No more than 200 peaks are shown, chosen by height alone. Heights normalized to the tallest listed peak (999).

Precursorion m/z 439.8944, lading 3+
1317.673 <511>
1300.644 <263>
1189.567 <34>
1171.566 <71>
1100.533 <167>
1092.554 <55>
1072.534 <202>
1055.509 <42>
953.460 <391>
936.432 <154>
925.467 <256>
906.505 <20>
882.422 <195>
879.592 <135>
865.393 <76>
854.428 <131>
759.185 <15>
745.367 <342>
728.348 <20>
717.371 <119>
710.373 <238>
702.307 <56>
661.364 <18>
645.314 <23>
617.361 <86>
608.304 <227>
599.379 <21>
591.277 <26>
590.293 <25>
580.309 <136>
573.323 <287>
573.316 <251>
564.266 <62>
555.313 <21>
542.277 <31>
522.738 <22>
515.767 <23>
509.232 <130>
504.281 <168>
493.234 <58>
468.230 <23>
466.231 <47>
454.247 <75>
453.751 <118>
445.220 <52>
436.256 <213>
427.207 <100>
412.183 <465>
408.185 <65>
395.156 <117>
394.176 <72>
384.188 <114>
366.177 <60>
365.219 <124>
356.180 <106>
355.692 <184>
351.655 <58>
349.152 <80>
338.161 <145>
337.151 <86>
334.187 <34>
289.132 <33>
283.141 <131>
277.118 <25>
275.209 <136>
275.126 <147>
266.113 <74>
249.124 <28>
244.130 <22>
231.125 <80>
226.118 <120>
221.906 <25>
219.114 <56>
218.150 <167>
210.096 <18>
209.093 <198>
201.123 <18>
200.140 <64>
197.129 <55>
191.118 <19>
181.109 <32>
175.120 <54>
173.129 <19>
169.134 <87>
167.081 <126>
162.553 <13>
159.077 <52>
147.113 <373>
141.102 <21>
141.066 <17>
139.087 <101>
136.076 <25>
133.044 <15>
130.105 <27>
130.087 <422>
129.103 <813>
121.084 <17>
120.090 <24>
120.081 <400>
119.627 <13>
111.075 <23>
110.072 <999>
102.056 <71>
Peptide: KN[-17.0265]GEPVHHAFAK (fair, 75%)
Neutral mass: 1316.661 Da
Matched peaks: imm E at 102.056, imm H at 110.072, imm H iso1 at 111.075, imm F at 120.081, imm F iso1 at 121.084, y(1)-H2O+ at 129.103, y(1)-NH3+ at 130.087, y(1)-H2O+ iso1 at 130.105, y(1)+ at 147.113, int(PV-CO) at 169.134, int(AF-CO) at 191.118, int(PV) at 197.129, y(2)-H2O+ at 200.140, y(2)-NH3+ at 201.123, b(2)-NH3+ at 209.093, b(2)-NH3+ iso1 at 210.096, y(2)+ at 218.150, int(AF) at 219.114, b(2)+ at 226.118, b(3)-NH3+ at 266.113, int(HH) at 275.126, b(3)+ at 283.141, int(PVH) at 334.187, y(6)++ at 355.692, y(3)+ at 365.219, a(4)+ at 384.188, b(4)-H2O+ at 394.176, b(4)-NH3+ at 395.156, b(4)+ at 412.183, int(HAFA) at 427.207, y(4)+ at 436.256, y(8)++ at 453.751, b(9)-H2O++ at 468.230, int(HHAF) at 493.234, b(5)+ at 509.232, y(5)+ at 573.316, a(6)+ at 580.309, b(6)-H2O+ at 590.293, b(6)-NH3+ at 591.277, b(6)+ at 608.304, y(6)+ at 710.373, a(7)+ at 717.371, b(7)+ at 745.367, a(8)+ at 854.428, b(8)-NH3+ at 865.393, b(8)+ at 882.422, y(8)+ at 906.505, a(9)+ at 925.467, b(9)-NH3+ at 936.432, b(9)+ at 953.460, a(10)+ at 1072.534, y(10)+ at 1092.554, b(10)+ at 1100.533, b(11)+ at 1171.566, y(11)+ at 1189.567, prec+ at 1317.673

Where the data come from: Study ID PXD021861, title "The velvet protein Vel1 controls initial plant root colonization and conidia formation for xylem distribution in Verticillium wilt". Organism(s): Verticillium dahliae JR2. The sample: strain: JR2; material: mycelium; medium: potato dextrose medium; time: 72 h growth; extract: GFP-Trap affinity pull-down. Digestion protease: trypsin. Run on Q Exactive HF. The peak lists were processed by MaxQuant, which moves fragments of known charge to their 1+ m/z.